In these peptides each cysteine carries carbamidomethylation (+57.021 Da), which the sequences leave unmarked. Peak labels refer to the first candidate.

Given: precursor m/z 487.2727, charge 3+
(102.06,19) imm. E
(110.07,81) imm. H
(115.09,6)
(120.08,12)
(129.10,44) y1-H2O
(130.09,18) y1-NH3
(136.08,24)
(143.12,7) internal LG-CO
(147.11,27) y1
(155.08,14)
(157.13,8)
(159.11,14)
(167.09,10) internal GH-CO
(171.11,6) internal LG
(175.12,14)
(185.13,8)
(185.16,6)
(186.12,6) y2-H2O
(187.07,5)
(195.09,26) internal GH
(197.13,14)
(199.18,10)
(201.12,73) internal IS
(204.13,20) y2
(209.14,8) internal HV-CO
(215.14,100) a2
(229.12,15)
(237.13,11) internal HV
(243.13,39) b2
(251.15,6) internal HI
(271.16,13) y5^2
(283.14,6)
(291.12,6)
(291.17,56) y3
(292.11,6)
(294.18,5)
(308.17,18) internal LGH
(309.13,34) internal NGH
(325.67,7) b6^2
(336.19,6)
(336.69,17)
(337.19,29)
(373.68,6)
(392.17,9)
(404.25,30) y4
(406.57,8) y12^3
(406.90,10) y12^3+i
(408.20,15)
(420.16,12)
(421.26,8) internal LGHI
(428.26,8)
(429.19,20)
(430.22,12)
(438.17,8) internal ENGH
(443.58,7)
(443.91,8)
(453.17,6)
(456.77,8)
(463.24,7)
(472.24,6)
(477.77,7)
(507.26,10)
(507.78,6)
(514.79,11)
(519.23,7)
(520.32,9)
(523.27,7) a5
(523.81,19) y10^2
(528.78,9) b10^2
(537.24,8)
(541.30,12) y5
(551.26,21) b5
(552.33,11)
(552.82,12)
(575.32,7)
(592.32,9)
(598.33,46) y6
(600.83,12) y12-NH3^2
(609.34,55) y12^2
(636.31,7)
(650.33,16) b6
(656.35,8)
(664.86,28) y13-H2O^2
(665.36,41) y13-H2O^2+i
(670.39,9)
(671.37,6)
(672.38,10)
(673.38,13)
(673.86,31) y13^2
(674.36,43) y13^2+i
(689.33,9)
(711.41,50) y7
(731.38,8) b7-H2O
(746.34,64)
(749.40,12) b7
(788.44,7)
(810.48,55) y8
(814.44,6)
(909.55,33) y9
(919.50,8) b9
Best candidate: LENGHVVLGHISGK (confidence 0.99)
Modifications: none
Precursor error: +1.3 ppm
Cleavages seen: 12 of 13
Protein match: Translation initiation factor IF-1 (infA, Q2SU48)
Observed mass: 1458.796 Da
Order not fixed by the main ion series: N3-G4

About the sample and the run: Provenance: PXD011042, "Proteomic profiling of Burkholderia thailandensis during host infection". Organisms in this study: Homo sapiens and Burkholderia thailandensis. The study applies BONCAT labelling (azidonorleucine incorporated through an engineered methionyl-tRNA synthetase, then biotin click chemistry and streptavidin enrichment) to Burkholderia thailandensis. It profiles the bacterial proteome during infection of A549 human lung epithelial cells and compares it with bacterial monoculture in LB. Input lysates and enriched eluates were analysed, with three biological replicates per condition for the quantitative comparison. Sample conditions: extract: total lysate (input); fraction: gel band 10. Proteins were subjected to digestion with trypsin. Spectra from Q Exactive.